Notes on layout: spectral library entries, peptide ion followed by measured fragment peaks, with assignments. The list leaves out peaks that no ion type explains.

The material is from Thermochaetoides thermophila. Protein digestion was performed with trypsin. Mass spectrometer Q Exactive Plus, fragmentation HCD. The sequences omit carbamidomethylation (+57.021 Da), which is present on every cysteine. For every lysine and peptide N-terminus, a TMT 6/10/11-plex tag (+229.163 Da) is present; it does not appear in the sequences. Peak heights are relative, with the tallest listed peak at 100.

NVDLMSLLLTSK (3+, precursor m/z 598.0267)
104.053 (8) immonium M
187.144 (2) internal LT-CO
199.180 (6) internal LL-CO
201.123 (3) internal SL
215.139 (4) internal LT
227.175 (4) internal LL
230.170 (11) tag ion
330.217 (3) y4-H2O++
344.212 (2) b1
376.275 (34) y1
386.759 (2) y5-H2O++
443.280 (3) b2
463.307 (53) y2
546.344 (4) y3-H2O
558.307 (26) b3
564.354 (100) y3
659.428 (10) y4-H2O
671.392 (47) b4
677.438 (56) y4
772.512 (4) y5-H2O
790.522 (14) y5
802.432 (23) b5
861.463 (2) a6
871.453 (70) b6-H2O
889.464 (57) b6
974.552 (5) a7
984.537 (19) b7-H2O
990.636 (2) y7
1002.547 (40) b7
1115.631 (15) b8
ID confidence: firm, 99%